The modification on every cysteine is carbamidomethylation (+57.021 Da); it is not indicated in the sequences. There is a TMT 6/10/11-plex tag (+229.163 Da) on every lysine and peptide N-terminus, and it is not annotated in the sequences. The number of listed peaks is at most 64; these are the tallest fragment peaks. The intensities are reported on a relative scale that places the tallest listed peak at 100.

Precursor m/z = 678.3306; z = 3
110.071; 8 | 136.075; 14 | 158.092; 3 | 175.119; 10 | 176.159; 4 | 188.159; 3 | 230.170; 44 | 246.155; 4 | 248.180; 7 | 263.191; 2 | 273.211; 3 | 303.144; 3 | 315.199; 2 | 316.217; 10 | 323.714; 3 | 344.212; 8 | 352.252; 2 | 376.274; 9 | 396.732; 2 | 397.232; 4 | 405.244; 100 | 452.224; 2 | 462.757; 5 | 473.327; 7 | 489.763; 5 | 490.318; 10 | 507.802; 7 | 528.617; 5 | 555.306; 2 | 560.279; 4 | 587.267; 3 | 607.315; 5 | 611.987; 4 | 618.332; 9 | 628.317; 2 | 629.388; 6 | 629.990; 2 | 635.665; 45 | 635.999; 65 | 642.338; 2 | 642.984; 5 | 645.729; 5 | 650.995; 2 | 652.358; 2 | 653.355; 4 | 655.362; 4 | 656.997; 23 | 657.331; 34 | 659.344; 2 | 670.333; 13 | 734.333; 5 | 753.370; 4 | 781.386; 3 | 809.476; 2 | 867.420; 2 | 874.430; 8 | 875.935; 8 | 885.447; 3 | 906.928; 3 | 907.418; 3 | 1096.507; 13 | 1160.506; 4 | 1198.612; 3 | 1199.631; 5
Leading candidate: NM[+15.9949]QDM[+15.9949]VEDYRNK
Reliability: confident, 99%
Calculated mass: 2031.9760 Da
Mass error: -2.9 ppm
Matched intensity: 50%
Cleavages seen: 7 of 11
Species: Homo sapiens
Observed mass: 2031.970 Da
Order not fixed by the main ion series: M2-D4, M5-E7
Marked peaks:
mz,ion
136.075,imm. Y
230.170,tag ion
315.199,y3-NH3++
316.217,a1+
323.714,y3++
344.212,b1+
376.274,y1+
396.732,y4-NH3++
405.244,y4++
462.757,y5++
490.318,y2+
555.306,b3-CH4SO+
629.388,y3-NH3+
656.997,prec-CH4SO+++
657.331,prec-CH4SO+++ isotope
670.333,b4-CH4SO+
734.333,b4+
809.476,y4+
1160.506,b8-CH4SO+

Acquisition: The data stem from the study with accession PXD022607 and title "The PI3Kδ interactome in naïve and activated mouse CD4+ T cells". Source organism: Mus musculus. Recorded for this sample: material: CD4+ T cell blasts; extract: streptavidin affinity purification; mixed: p110δ-AviTag vs control pull-down, unstimulated vs TCR-stimulated. Proteins were cut into peptides with trypsin. Measured on Q Exactive Plus (HCD).